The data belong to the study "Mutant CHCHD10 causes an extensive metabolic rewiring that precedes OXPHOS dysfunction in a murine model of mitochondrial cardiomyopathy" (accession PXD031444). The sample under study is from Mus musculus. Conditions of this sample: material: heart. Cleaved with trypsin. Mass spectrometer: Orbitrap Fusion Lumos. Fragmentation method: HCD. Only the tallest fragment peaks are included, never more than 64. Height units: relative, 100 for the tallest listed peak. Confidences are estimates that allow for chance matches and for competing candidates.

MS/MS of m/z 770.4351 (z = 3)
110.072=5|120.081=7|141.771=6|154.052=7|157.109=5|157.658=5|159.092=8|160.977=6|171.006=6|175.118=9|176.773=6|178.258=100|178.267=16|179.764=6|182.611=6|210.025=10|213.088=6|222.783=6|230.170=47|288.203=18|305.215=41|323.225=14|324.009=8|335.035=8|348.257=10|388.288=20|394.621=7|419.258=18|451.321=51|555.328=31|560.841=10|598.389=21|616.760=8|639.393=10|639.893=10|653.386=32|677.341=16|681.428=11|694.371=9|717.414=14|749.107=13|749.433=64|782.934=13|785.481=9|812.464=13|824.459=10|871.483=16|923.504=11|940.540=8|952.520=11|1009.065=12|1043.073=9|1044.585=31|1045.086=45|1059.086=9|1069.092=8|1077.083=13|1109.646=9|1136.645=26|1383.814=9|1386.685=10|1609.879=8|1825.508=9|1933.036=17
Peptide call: (tmtpro)-NEEK(tmtpro)PVQMM(ox)FK(tmtpro)
Conf.: 0.85
Other possibilities: (tmtpro)-NEEK(tmtpro)PVQM(ox)MFK(tmtpro), 0.10
Same sequence; the site is what is uncertain.
Mods: a TMTpro tag on the N-terminus, a TMTpro tag on K4, oxidation on M9 and a TMTpro tag on K11
Chemical formula: C84[13C]21H172N18[15N]6O28S2
Calculated mass: 2308.2741 Da
Precursor error: +4.1 ppm
Share of listed intensity explained: 30%
Bond coverage: 8 of 10
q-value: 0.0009
Residues the ladder does not order: P5-V6
Identified fragments, assuming the first: y1 = 451.321, cleaved tag = 305.215, b6++ = 653.386, b4++ = 555.328, y7-CH4SO = 1136.645, y2 = 598.389, b1 = 419.258, b3 = 677.341, b7++ = 717.414, b8++ = 782.934, y4-CH4SO = 812.464, y3-CH4SO = 681.428, b4 = 1109.646, immonium F = 120.081